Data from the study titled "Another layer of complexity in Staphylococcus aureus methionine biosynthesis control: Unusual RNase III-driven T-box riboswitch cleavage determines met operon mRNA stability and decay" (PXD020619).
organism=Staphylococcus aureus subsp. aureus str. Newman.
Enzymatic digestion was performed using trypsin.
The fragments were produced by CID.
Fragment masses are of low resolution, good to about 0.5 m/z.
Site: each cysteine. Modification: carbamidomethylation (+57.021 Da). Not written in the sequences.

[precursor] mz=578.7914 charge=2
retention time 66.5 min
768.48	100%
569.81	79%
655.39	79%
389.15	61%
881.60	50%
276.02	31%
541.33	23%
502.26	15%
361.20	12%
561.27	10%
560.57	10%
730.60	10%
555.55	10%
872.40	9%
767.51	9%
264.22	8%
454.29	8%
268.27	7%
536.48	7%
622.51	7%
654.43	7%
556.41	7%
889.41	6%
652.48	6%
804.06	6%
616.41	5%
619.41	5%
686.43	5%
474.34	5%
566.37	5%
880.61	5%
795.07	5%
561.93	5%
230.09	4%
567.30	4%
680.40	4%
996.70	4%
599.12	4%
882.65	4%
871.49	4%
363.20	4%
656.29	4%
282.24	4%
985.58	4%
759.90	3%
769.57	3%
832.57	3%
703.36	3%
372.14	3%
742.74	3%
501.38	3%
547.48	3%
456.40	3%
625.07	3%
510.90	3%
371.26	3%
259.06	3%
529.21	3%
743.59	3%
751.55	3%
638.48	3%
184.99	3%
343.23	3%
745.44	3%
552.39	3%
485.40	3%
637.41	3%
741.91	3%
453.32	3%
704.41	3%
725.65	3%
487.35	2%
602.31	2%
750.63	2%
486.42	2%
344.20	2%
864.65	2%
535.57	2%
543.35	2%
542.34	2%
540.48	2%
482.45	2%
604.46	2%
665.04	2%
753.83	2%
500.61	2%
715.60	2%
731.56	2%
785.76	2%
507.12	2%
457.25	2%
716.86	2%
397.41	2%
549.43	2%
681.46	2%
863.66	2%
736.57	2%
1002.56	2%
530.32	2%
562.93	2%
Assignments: 268.27: y2 | 454.29: y4 | 541.33: y5 | 655.39: y6 | 768.48: y7 | 881.60: y8 | 276.02: b2 | 389.15: b3 | 502.26: b4 | 703.36: b6 | 889.41: b8 | 1002.56: b9 | 637.41: y6-H2O | 371.26: b3-H2O | 872.40: b8-NH3 | 361.20: a3 | 474.34: a4 | 569.81: prec-H2O^2 | 542.34: y5+i | 656.29: y6+i | 769.57: y7+i | 882.65: y8+i
Best candidate: CDILNSGELK[+8.0142]
Reliability: 99%
Precursor mass error: -0.2 ppm; From protein: Pyruvate kinase (pyk, Q99TG5); Protein's organism: Staphylococcus aureus; Observed mass: 1155.568 Da; Stretches of unproven order: C1-D2, G7-E8